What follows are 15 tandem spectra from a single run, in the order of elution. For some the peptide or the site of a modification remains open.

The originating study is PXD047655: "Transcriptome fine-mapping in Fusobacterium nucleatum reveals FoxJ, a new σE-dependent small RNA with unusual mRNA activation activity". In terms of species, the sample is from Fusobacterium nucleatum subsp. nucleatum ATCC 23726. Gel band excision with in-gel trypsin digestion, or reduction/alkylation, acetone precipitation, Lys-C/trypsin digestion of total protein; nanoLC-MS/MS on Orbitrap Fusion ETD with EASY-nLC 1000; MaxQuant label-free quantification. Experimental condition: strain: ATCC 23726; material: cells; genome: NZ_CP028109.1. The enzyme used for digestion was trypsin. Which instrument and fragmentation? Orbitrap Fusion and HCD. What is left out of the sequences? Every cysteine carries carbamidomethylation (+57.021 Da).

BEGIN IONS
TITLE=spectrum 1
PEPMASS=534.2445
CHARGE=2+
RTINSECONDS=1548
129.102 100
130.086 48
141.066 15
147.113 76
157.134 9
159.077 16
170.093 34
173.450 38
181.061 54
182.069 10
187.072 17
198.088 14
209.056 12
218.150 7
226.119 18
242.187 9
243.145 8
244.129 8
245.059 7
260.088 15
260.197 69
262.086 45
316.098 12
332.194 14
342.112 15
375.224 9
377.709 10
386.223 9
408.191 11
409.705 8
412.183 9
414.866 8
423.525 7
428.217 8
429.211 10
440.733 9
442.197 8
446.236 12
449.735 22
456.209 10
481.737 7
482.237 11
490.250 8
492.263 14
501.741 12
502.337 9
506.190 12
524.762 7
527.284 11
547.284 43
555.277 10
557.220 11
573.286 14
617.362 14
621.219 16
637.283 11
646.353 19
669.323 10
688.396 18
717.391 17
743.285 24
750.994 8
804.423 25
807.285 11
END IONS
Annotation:
ion	m/z
y1 +K	147.113
y2 +I	260.197
y3 +D	375.224
y4 +D	490.250
y5 +M(ox)	637.283
b2 +AD	187.072
b7	807.285
y1-H2O	129.102
y1-NH3	130.086
y2-H2O	242.187
y5-CH4SO	573.286
b4-H2O	412.183
b7-CH4SO	743.285
a2	159.077
precursor-CH4SO^2+	501.741
DDKM(ox) internal	506.190
ID: ADDKM(ox)DDIK selected as M+1, probability 99%
Bonds covered: 6 of 8
Protein match: Elongation factor P (efp, Q8R5X5)
Protein's organism: Fusobacterium nucleatum

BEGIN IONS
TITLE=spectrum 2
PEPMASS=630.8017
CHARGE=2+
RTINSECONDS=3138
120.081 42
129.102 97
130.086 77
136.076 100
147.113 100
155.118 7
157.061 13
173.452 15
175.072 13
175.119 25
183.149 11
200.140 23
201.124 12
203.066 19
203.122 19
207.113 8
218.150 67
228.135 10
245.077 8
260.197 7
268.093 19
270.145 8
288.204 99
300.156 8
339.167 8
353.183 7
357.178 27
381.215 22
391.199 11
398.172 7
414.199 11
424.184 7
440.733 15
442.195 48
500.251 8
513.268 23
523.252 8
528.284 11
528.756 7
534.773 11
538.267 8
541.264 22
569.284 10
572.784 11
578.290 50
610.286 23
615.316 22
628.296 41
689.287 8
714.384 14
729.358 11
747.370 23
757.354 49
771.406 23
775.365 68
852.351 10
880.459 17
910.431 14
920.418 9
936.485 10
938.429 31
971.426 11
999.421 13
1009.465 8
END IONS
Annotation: none made
ID: not identified

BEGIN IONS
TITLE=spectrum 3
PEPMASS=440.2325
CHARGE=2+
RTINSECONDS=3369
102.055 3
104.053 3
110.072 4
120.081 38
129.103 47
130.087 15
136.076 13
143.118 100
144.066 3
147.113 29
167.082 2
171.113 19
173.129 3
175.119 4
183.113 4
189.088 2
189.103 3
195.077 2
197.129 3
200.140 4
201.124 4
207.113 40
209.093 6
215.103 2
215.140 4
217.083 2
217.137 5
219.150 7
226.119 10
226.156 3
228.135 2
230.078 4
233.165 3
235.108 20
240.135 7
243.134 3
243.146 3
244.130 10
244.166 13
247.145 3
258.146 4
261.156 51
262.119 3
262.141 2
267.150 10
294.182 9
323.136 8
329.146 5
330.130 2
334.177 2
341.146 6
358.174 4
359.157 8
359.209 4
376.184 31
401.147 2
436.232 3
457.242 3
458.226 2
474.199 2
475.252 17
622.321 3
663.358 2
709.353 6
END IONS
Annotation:
ion	m/z
y1 +K	147.113
y2 +N	261.156
y3 +N(deam)	376.184
y4 +V	475.252
y5 +F	622.321
y6 +S	709.353
b2 +GL	171.113
b3 +S	258.146
y1-H2O	129.103
y1-NH3	130.087
y2-H2O	243.146
y2-NH3	244.130
y3-H2O	358.174
y3-NH3	359.157
y4-H2O	457.242
y4-NH3	458.226
b3-H2O	240.135
a2	143.118
LS-CO internal	173.129
LS-H2O internal	183.113
LS internal	201.124
SF-CO internal	207.113
VN(deam) internal	215.103
FV-CO internal	219.150
N(deam)N internal	230.078
SF internal	235.108
FV internal	247.145
VN(deam)N internal	329.146
SFV internal	334.177
imm. F	120.081
ID: GLSFVN(deam)NK, probability 90%; alternatively GLSFVNN(deam)K, probability 5%
Bonds covered: 6 of 7
Protein match: Glucose-6-phosphate isomerase (pgi, Q8RHH5)
Protein's organism: Fusobacterium nucleatum

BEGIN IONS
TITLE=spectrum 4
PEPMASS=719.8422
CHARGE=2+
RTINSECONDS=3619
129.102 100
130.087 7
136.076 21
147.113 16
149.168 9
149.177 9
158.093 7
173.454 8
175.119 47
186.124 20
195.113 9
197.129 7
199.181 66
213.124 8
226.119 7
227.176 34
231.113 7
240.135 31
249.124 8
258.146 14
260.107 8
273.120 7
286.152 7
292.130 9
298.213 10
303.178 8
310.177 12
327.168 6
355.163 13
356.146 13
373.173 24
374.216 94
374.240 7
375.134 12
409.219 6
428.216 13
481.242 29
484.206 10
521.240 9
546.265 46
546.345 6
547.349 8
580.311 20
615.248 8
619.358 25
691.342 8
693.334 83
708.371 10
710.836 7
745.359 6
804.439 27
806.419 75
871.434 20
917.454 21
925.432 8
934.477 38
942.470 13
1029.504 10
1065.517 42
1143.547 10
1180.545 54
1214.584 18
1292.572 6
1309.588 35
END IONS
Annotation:
ion	m/z
y1 +R	175.119
y2 +Q	303.178
y3 +A	374.216
y5 +GD	546.265
y6 +F	693.334
y7 +L	806.419
y8 +Q	934.477
y9 +M	1065.517
y10 +D	1180.545
y11 +E	1309.588
b2 +KE	258.146
b3 +D	373.173
b6 +MQL	745.359
y1-NH3	158.093
y2-NH3	286.152
y8-NH3	917.454
y11-NH3	1292.572
b2-H2O	240.135
b3-H2O	355.163
b3-NH3	356.146
b5-NH3	615.248
precursor-NH3^2+	710.836
MQ internal	260.107
DMQ internal	375.134
ID: KEDMQLFGDAQR selected as M+1, probability 99%
Bonds covered: 10 of 11
Protein match: Alpha-2-macroglobulin family protein (HMPREF0397_0223, D5RAI8)
Protein's organism: Fusobacterium nucleatum

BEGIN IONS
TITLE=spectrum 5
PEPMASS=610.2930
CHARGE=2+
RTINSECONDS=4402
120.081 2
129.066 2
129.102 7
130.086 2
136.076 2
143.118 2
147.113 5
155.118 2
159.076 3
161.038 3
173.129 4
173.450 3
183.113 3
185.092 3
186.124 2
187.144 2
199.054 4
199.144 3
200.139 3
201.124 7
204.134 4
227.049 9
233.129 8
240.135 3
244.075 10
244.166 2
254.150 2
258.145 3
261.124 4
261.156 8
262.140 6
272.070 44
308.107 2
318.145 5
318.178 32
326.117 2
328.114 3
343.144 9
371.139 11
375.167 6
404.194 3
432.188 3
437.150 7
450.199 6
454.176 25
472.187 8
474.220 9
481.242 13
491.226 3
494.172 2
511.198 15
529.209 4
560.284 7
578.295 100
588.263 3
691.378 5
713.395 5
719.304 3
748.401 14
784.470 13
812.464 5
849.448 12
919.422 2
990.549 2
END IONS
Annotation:
ion	m/z
y1 +K	147.113
y2 +G	204.134
y3 +G	261.156
y4 +G	318.178
y5 +Y	481.242
y6 +P	578.295
y7 +I	691.378
y8 +G	748.401
y9 +T	849.448
b2 +CQ(-nh3)	272.070
b3 +V	371.139
b4 +T	472.187
b5 +G	529.209
y1-H2O	129.102
y1-NH3	130.086
y2-H2O	186.124
b4-H2O	454.176
b5-H2O	511.198
a2	244.075
a3	343.144
TG internal	159.076
VT-CO internal	173.129
VT-H2O internal	183.113
VT internal	201.124
PY-CO internal	233.129
VTG-H2O internal	240.135
VTG internal	258.145
PY internal	261.124
PYG internal	318.145
PYGG internal	375.167
PYGGG internal	432.188
imm. Y	136.076
ID: CQ(-nh3)VTGIPYGGGK, probability 75%; alternatively another sequence or form, probability 25%

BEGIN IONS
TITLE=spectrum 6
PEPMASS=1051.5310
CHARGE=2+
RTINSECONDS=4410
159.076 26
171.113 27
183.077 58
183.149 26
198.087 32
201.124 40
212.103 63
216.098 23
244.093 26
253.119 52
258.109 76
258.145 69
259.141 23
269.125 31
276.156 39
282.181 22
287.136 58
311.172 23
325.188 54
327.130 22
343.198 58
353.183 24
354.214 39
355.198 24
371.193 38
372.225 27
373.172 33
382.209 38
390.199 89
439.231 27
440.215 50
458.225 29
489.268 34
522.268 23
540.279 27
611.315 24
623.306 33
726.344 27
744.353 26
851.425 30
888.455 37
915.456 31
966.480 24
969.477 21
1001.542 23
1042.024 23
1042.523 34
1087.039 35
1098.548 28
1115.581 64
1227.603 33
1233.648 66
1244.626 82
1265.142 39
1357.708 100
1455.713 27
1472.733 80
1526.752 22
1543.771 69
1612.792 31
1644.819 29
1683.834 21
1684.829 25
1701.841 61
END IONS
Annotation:
ion	m/z
y2 +EK	276.156
y3 +N	390.199
y4 +V	489.268
y7 +RNE	888.455
y8 +L	1001.542
y9 +N	1115.581
y10 +E	1244.626
y11 +I	1357.708
y12 +D	1472.733
y13 +A	1543.771
y14 +T	1644.819
y15 +G	1701.841
y15^2+	851.425
y17^2+ +GA	915.456
b2 +LG	171.113
b9	744.353
b16	1612.792
y2-H2O	258.145
y3-NH3	373.172
y9-NH3	1098.548
y10-NH3	1227.603
y12-NH3	1455.713
y13-NH3	1526.752
y15-H2O	1683.834
y15-NH3	1684.829
b4-H2O	311.172
b5-H2O	382.209
b6-H2O	439.231
b7-H2O	540.279
b8-H2O	611.315
b9-H2O	726.344
precursor-H2O^2+	1042.024
precursor-NH3^2+	1042.523
GT internal	159.076
GTG-H2O internal	198.087
GTG internal	216.098
EN internal	244.093
GTGA internal	287.136
ID: LGTGAGTADIENLRNEVNEK selected as M+1, probability 99%
Bonds covered: 14 of 19
Protein match: Hep/Hag repeat protein (HMPREF0397_0351, D5RAW6)
Protein's organism: Fusobacterium nucleatum

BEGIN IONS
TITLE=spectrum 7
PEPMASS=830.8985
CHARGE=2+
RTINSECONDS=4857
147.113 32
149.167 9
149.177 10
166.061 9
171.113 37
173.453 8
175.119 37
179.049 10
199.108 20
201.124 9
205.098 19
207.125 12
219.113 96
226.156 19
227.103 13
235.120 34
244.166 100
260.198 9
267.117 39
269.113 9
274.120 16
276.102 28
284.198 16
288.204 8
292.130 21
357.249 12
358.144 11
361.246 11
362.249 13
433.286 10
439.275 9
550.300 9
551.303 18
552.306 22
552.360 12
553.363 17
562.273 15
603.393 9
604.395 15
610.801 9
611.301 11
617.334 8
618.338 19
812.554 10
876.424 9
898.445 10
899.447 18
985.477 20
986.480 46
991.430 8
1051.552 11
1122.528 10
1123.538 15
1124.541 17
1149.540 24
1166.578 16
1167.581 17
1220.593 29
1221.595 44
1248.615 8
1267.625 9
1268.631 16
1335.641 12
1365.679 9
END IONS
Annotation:
ion	m/z
y1 +R	175.119
y8	898.445
y9 +S	985.477
y10 +H	1122.528
b2 +FG	205.098
b3 +S	292.130
b3-H2O	274.120
y8 M+1	899.447
y9 M+1	986.480
y10 M+1	1123.538
y10 M+2	1124.541
ID: FGSFPHSGYGLGFER selected as M+3, probability 90%
Bonds covered: 6 of 14
Protein match: Asparagine--tRNA ligase (asnS, Q8RH70)
Protein's organism: Fusobacterium nucleatum

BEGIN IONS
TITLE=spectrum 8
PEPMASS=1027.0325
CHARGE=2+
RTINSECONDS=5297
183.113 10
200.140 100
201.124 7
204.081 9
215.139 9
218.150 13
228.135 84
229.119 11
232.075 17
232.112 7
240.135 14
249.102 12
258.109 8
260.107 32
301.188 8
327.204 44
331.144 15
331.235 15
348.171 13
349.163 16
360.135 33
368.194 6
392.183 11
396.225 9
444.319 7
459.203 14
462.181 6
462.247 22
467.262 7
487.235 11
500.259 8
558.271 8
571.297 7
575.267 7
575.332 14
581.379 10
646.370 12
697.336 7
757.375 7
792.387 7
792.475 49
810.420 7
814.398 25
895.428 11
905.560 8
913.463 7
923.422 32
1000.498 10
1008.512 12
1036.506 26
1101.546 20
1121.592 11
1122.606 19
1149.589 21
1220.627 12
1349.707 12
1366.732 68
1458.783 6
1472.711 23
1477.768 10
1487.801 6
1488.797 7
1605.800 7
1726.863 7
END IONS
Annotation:
ion	m/z
y2 +AK	218.150
y3 +I	331.235
y4 +I	444.319
y5 +H	581.379
y7 +PN	792.475
y8 +L	905.560
y10 +GC	1122.606
y12 +PF	1366.732
b2 +NI	228.135
b3 +V	327.204
b4 +C	487.235
b5 +A	558.271
y2-NH3	201.124
y12-NH3	1349.707
y13-NH3	1477.768
a2	200.140
CA-CO internal	204.081
CA internal	232.075
VC-CO internal	232.112
VC internal	260.107
VCA internal	331.144
PNH internal	349.163
CAQ internal	360.135
VCAQ internal	459.203
PFGC internal	462.181
LPNH internal	462.247
PFGCL internal	575.267
PNHII internal	575.332
PNHIIA internal	646.370
ID: NIVCAQPFGCLPNHIIAK selected as M+1, probability 95%
Bonds covered: 12 of 17
Protein match: 2-hydroxyglutaryl-CoA dehydratase (HMPREF0397_0892, D5RCF7)
Protein's organism: Fusobacterium nucleatum

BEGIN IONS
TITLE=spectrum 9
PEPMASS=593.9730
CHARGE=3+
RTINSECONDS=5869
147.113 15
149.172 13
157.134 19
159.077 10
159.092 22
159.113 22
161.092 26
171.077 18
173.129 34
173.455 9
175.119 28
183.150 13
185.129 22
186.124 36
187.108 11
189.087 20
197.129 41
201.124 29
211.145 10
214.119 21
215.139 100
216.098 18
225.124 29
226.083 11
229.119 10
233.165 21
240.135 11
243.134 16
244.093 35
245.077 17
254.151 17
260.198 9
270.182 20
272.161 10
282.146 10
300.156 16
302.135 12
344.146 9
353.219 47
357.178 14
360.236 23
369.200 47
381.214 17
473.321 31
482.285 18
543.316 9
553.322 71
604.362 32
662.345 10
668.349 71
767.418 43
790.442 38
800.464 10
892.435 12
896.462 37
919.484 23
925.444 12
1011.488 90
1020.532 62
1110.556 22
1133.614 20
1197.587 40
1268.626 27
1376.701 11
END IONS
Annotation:
ion	m/z
y1 +K	147.113
y3 +GR	360.236
y4 +I	473.321
y5 +M	604.362
y6 +W	790.442
y7 +E	919.484
y8 +T	1020.532
y9 +I	1133.614
y11 +NE	1376.701
b2 +ST	189.087
b2-H2O	171.077
a2	161.092
NEI internal	357.178
imm. W	159.092
ID: STNVNEITEWMIGRK selected as M+2, probability 98%
Bonds covered: 10 of 14
Protein match: ABC transporter, ATP-binding protein (rbsA, D5RDK3)
Protein's organism: Fusobacterium nucleatum

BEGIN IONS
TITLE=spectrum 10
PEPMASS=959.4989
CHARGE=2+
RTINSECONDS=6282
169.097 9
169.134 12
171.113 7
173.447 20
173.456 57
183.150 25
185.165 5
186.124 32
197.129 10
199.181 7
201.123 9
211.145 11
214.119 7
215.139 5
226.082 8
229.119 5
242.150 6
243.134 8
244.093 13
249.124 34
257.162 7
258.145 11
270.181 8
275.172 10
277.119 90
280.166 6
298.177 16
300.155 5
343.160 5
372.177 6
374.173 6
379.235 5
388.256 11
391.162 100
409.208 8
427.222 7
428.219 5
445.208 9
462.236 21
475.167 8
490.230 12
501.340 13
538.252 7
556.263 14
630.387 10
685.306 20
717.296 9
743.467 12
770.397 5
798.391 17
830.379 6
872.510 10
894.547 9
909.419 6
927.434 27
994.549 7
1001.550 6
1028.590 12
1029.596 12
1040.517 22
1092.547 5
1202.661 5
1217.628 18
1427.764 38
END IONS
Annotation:
ion	m/z
y2 +QK	275.172
y3 +L	388.256
y4 +L	501.340
y5 +E	630.387
y6 +L	743.467
y7 +E	872.510
y8 +E	1001.550
y10 +SE	1217.628
y12 +PI	1427.764
b2 +FE	277.119
b3 +N	391.162
b4 +V	490.230
y2-H2O	257.162
y2-NH3	258.145
a2	249.124
a4	462.236
PIS-H2O internal	280.166
PIS internal	298.177
ENV internal	343.160
EEL internal	372.177
PISE internal	427.222
SEEE internal	475.167
PISEE internal	556.263
PISEEE internal	685.306
ID: FENVPISEEELELLQK selected as M+1, probability 99%
Bonds covered: 11 of 15
Protein match: Histidine ammonia-lyase 2 (hutH2, Q8RDU4)
Protein's organism: Fusobacterium nucleatum

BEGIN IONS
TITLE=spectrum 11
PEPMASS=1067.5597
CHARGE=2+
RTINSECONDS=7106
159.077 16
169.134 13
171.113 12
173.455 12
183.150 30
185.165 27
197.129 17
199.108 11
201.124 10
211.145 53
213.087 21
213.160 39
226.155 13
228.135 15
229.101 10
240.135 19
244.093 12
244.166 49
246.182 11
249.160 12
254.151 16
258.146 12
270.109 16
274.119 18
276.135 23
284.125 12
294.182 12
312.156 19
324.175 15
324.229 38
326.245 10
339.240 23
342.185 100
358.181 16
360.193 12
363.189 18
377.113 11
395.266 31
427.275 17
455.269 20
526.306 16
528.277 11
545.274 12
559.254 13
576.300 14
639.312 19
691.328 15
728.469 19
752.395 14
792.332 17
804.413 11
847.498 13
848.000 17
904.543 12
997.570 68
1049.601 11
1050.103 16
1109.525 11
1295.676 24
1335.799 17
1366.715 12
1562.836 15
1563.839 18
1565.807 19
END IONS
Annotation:
ion	m/z
y2 +PK	244.166
y14^2+	804.413
b2 +MP	229.101
b3 +L	342.185
b4 +I	455.269
b5 +A	526.306
y2-H2O	226.155
y3-H2O	339.240
b3-H2O	324.175
a4	427.275
ID: MPLIAFNINLATTNM(ox)DIPK selected as M+1, probability 55%; alternatively another sequence or form, probability 45%

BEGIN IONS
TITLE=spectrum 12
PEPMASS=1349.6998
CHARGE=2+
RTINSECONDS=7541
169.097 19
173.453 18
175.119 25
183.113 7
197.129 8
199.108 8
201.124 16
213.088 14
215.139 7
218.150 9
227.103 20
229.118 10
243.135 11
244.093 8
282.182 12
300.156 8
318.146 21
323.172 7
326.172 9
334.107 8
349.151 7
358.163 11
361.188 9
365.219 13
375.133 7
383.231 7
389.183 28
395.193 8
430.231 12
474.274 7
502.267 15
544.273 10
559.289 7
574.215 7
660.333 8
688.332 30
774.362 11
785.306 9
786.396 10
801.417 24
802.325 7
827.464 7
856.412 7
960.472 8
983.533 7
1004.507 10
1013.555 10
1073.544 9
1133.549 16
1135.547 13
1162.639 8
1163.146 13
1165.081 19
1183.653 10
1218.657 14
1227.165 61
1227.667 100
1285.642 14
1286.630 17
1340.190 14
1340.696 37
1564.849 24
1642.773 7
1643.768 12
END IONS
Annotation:
ion	m/z
y1 +R	175.119
y8	983.533
y10 +SI	1183.653
y14	1564.849
y20^2+	1162.639
y21^2+ +E	1227.165
b8	1004.507
b9 +E	1133.549
y21-NH3^2+	1218.657
precursor-H2O^2+	1340.190
precursor-NH3^2+	1340.696
LEG internal	300.156
y20^2+ M+1	1163.146
y21^2+ M+1	1227.667
ID: EDERFTLLEGPQVSITYLGFNLR selected as M+1, probability 90%
Bonds covered: 7 of 22
Protein match: ABC transporter, substrate-binding protein, family 5 (oppA3, D5RBV3)
Protein's organism: Fusobacterium nucleatum

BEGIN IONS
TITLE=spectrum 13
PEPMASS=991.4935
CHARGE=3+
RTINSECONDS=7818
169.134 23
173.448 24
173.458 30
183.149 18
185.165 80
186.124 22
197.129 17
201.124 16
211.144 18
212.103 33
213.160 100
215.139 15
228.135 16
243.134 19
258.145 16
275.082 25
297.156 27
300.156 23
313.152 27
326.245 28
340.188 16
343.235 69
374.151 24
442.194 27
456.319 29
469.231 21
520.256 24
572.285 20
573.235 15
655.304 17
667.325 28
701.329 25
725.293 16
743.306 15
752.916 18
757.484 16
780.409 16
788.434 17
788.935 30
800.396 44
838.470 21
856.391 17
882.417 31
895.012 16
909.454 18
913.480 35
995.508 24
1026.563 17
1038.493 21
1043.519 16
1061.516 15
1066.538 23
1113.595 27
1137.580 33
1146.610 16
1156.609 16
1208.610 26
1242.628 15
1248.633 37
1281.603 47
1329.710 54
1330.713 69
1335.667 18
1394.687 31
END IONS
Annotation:
ion	m/z
y4	520.256
y5 +F	667.325
y6 +I	780.409
y7 +E	909.454
y8 +E	1038.493
y10 +PL	1248.633
y11 +S	1335.667
b9	1061.516
b11 +YG	1281.603
b12 +I	1394.687
y2-NH3	258.145
b2-NH3	211.144
b4-NH3^2+	228.135
ID: KVFPETEETYGIIESPLEEIFNMQK selected as M+1, probability 90%
Bonds covered: 10 of 24
Protein match: Probable D-serine dehydratase (dsdA, Q8RFX6)
Protein's organism: Fusobacterium nucleatum

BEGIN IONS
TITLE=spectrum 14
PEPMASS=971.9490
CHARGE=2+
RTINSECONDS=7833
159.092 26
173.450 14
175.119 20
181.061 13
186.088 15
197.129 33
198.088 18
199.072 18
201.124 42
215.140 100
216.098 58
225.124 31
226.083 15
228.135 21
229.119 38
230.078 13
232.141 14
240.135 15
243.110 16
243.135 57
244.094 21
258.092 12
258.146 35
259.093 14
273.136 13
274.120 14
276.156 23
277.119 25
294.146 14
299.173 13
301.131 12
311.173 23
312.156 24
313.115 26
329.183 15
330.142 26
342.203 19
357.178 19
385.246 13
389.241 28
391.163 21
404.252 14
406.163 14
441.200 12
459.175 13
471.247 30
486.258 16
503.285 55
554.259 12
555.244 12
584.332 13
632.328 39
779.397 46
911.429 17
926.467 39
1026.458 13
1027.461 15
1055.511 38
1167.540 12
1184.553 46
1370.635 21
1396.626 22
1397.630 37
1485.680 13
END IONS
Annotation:
ion	m/z
y2 +EK	276.156
y3 +L	389.241
y4 +N	503.285
y5 +E	632.328
y6 +F	779.397
y7 +F	926.467
y8 +E	1055.511
y9 +E	1184.553
y10 +W	1370.635
b2 +EL	243.135
y2-H2O	258.146
y4-NH3	486.258
b2-H2O	225.124
b3-H2O	312.156
b4-NH3	441.200
b5-H2O	554.259
b5-NH3	555.244
a2	215.140
SQ-H2O internal	198.088
LS internal	201.124
SQ internal	216.098
EN-H2O internal	226.083
NL internal	228.135
QN internal	243.110
EN internal	244.094
EE internal	259.093
NW-CO internal	273.136
EF internal	277.119
NW internal	301.131
LSQ-H2O internal	311.173
LSQ internal	329.183
SQN internal	330.142
ENL internal	357.178
FEN internal	391.163
EEF internal	406.163
imm. W	159.092
ID: ELSQNWEEFFENLEK selected as M+1, probability 98%
Bonds covered: 10 of 14
Protein match: Uncharacterized protein (HMPREF0397_0343, D5RAV8)
Protein's organism: Fusobacterium nucleatum

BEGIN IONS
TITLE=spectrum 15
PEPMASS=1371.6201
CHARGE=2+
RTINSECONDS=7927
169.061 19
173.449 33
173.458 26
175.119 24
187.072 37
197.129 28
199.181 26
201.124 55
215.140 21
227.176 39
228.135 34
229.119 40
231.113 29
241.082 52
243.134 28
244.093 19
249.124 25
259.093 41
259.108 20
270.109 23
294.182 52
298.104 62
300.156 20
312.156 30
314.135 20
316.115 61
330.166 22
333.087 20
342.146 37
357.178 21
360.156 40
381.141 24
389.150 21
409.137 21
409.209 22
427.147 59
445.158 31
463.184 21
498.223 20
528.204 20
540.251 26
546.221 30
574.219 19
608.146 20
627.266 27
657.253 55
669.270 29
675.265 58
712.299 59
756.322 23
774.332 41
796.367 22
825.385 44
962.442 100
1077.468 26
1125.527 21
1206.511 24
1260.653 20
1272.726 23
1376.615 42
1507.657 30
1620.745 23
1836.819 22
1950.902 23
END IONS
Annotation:
ion	m/z
y2 +FK	294.182
y3 +D	409.209
y4 +M	540.251
y6 +GD	712.299
y7 +L	825.385
y8 +H	962.442
y9 +D	1077.468
y10 +E	1206.511
y12 +GL	1376.615
y13 +M	1507.657
y14 +I	1620.745
y16 +TD	1836.819
b2 +EG	187.072
b3 +E	316.115
b4 +E	445.158
b2-H2O	169.061
b3-H2O	298.104
b4-H2O	427.147
b5-H2O	574.219
b6-H2O	675.265
b7-H2O	774.332
LT-H2O internal	197.129
TV internal	201.124
LT internal	215.140
DI internal	229.119
FT-H2O internal	231.113
EE-H2O internal	241.082
LE internal	243.134
FT internal	249.124
EE internal	259.093
GLE internal	300.156
LTD-H2O internal	312.156
LTD internal	330.166
DIM internal	360.156
GEEF internal	463.184
ID: EGEEFTVLTDIMGLEDHLGDMDFK selected as M+1, probability 99%
Bonds covered: 15 of 23
Protein match: Polyribonucleotide nucleotidyltransferase (pnp, Q8RIA1)
Protein's organism: Fusobacterium nucleatum